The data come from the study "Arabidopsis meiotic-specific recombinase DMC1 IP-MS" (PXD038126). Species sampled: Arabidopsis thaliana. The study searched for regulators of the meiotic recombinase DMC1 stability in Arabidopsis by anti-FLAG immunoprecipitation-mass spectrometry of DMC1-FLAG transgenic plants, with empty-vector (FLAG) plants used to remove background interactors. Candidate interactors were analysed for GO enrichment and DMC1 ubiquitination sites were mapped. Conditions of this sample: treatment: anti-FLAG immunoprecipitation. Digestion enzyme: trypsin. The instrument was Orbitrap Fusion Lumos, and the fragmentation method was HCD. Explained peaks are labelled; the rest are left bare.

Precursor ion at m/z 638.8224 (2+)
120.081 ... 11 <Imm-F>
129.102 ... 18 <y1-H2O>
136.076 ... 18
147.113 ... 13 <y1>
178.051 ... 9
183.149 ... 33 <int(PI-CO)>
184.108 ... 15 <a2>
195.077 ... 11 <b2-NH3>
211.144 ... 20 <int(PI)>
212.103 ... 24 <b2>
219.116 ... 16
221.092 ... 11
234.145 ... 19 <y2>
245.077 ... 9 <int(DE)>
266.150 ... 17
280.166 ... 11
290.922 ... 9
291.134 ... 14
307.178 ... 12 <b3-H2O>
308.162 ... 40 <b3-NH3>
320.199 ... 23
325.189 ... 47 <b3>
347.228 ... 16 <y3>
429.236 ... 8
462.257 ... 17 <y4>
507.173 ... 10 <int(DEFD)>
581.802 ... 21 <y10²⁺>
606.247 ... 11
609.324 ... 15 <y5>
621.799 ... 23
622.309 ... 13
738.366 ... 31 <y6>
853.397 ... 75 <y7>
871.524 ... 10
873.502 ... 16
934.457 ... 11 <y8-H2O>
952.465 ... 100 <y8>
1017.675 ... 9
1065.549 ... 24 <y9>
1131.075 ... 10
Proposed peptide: NPIVDEFDLSK
Confidence: 0.99
Modifications: none
Theoretical neutral mass: 1275.6347 Da
Bond coverage: 10 of 10
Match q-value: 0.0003